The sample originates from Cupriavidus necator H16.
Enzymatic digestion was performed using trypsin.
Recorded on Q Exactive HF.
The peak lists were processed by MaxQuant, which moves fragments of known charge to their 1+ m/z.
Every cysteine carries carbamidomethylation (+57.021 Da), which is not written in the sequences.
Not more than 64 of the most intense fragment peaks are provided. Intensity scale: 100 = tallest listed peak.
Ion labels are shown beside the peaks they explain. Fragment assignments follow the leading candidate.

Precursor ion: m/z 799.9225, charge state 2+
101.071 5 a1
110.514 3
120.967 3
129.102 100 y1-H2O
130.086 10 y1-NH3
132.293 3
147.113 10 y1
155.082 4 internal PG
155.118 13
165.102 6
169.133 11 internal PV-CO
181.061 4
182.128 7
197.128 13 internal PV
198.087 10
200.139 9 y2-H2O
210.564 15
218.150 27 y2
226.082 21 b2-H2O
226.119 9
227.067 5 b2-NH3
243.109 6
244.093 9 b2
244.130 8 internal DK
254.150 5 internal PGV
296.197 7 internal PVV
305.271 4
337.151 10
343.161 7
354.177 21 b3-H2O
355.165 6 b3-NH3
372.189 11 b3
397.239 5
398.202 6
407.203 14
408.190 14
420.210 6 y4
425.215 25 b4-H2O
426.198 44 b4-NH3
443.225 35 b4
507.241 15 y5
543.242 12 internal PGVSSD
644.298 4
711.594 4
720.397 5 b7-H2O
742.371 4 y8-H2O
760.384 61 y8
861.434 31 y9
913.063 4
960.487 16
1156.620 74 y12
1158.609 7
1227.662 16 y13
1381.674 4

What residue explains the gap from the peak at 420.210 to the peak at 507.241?
Subtraction gives 87.031, which matches the residue mass of serine (S) (87.032).

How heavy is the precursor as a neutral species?
Multiplying (m/z − 1.00728) by 2 gives a neutral mass of 1597.830 Da.

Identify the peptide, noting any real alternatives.
QDKAPVVTPGVSSDAK, 99%

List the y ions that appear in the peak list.
y1, y2, y4, y5, y8, y9, y12 and y13.

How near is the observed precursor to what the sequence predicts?
We calculate m/z 799.9229, so the error is -0.4 ppm.

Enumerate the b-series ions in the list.
b2, b3 and b4.